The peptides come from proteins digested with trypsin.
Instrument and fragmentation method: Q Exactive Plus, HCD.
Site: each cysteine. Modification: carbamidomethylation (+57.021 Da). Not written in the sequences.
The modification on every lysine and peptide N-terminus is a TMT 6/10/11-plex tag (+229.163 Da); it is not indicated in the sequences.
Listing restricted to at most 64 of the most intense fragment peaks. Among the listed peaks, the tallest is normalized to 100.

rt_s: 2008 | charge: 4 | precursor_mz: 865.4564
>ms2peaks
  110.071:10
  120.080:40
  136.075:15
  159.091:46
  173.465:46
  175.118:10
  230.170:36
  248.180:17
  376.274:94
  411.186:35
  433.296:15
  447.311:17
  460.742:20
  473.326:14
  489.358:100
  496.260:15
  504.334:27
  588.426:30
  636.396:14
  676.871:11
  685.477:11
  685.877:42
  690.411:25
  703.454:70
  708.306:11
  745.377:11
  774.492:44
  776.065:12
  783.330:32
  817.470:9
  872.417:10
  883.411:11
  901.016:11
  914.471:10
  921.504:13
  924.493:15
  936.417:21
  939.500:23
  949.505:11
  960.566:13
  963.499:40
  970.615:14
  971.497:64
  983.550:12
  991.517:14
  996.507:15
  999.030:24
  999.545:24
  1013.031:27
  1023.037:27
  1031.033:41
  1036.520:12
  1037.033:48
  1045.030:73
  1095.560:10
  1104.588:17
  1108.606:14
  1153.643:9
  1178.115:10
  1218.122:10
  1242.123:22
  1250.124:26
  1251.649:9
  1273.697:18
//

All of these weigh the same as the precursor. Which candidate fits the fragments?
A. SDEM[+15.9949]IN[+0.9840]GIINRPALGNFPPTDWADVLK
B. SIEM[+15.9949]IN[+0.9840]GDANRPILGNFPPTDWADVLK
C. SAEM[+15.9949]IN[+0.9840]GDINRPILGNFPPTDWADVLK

A
Matched fragment ions of the b and y series: 15 for A, 12 for B and 12 for C.

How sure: 0.95
Annotated peaks: y2+ = 489.358; y1+ = 376.274; b17++ = 1045.030; y4+ = 703.454; b16++ = 971.497; imm(W) = 159.091; y5+ = 774.492; y10++ = 685.877; imm(F) = 120.080; cleaved tag = 230.170; internal-PPTD = 411.186; y3+ = 588.426; b21++ = 1250.124; b6+ = 936.417; y9+ = 1273.697; y6+ = 960.566; b17-NH3++ = 1036.520; b4+ = 708.306; y10-H2O++ = 676.871; b11++ = 745.377; b6-CH4SO+ = 872.417; b15++ = 914.471